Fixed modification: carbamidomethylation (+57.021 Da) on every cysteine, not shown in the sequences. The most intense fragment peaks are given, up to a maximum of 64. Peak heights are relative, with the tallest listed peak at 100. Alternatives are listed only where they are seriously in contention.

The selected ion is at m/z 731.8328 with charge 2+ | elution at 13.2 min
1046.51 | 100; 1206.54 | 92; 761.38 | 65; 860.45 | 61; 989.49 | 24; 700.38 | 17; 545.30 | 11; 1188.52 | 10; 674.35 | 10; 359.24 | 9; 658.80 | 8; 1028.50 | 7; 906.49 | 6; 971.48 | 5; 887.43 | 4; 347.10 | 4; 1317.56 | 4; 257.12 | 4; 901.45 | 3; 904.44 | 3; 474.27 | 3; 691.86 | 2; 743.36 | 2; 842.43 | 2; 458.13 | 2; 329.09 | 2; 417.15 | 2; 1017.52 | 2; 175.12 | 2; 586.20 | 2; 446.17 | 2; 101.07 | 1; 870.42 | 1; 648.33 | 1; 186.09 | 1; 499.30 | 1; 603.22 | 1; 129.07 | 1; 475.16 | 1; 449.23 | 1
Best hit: AGQCGEVSEADLAR
Confidence in the match: 0.99
Chemical formula: C57H95N19O24S
Calculated mass: 1461.6518 Da
Precursor error: -0.5 ppm
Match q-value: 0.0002
From protein: FAD-binding domain-containing protein (PPAR00522_LOCUS5801, A0A7S0UUD0)
Measured neutral mass: 1461.651 Da
Stretches of unproven order: A1-G2, L12-A13
Marked peaks:
| m/z | ion |
|---|---|
| 101.07 | a2 |
| 129.07 | b2 |
| 175.12 | y1 |
| 186.09 | int(GQ) |
| 257.12 | b3 |
| 329.09 | int(CGE-H2O) |
| 347.10 | int(CGE) |
| 359.24 | y3 |
| 417.15 | b4 |
| 446.17 | int(CGEV) |
| 474.27 | y4 |
| 475.16 | int(QCGE) |
| 545.30 | y5 |
| 603.22 | b6 |
| 658.80 | y12-H2O++ |
| 674.35 | y6 |
| 743.36 | y7-H2O |
| 761.38 | y7 |
| 842.43 | y8-H2O |
| 860.45 | y8 |
| 971.48 | y9-H2O |
| 989.49 | y9 |
| 1028.50 | y10-H2O |
| 1046.51 | y10 |
| 1188.52 | y11-H2O |
| 1206.54 | y11 |

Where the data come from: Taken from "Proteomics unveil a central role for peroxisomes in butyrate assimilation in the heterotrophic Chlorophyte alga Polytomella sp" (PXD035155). Sample organism: Polytomella sp. SAG 198.80. Sample conditions: strain: SAG 198.80; material: cells; medium: HBP medium with butyrate (1 gC/L); time: exponential growth phase. Proteolysis was carried out with trypsin. The measurements were made on Q Exactive HF.